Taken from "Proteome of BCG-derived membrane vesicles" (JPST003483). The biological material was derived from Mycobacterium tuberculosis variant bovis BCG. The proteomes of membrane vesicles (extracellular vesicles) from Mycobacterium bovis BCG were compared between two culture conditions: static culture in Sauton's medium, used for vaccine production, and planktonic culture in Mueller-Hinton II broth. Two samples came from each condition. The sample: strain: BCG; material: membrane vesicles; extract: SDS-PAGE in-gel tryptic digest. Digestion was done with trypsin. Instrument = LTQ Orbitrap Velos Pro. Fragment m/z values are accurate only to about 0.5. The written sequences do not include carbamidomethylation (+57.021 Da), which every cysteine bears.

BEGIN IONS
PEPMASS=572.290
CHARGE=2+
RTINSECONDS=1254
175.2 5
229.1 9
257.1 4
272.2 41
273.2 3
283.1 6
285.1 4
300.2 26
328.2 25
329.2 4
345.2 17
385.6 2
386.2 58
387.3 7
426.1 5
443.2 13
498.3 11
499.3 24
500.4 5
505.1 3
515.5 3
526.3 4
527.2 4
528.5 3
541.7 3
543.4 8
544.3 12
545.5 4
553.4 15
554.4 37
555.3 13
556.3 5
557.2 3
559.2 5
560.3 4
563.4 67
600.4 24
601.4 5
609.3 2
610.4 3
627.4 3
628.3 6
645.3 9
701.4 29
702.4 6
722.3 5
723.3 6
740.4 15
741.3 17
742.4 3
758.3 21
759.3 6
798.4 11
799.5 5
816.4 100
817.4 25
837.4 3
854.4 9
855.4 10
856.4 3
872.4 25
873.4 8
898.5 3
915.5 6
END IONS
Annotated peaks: 175.2 = y1, 229.1 = b3, 272.2 = y2, 300.2 = a4, 328.2 = b4, 386.2 = y3, 387.3 = y3 13C, 426.1 = b5-17, 443.2 = b5, 499.3 = y4, 500.4 = y4 13C, 526.3 = b6-18, 527.2 = b6-17, 544.3 = b6, 563.4 = p-18^2+, 600.4 = y5, 601.4 = y5 13C, 627.4 = b7-18, 628.3 = b7-17, 645.3 = b7, 701.4 = y6, 702.4 = y6 13C, 740.4 = b8-18, 741.3 = b8-17, 742.4 = b8-17 13C, 758.3 = b8, 759.3 = b8 13C, 798.4 = y7-18, 799.5 = y7-18 13C, 816.4 = y7, 817.4 = y7 13C, 854.4 = b9-18, 855.4 = b9-17, 856.4 = b9-17 13C, 872.4 = b9, 873.4 = b9 13C, 898.5 = y8-17, 915.5 = y8
Leading candidate: GGNVDTTINPR - confident, 99%
Theoretical neutral mass: 1142.5680 Da | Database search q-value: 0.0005 | Protein match: Peptidoglycan D,D-transpeptidase PbpA (pbpA, P9WKD1) | Order not shown by the fragments: G1-N3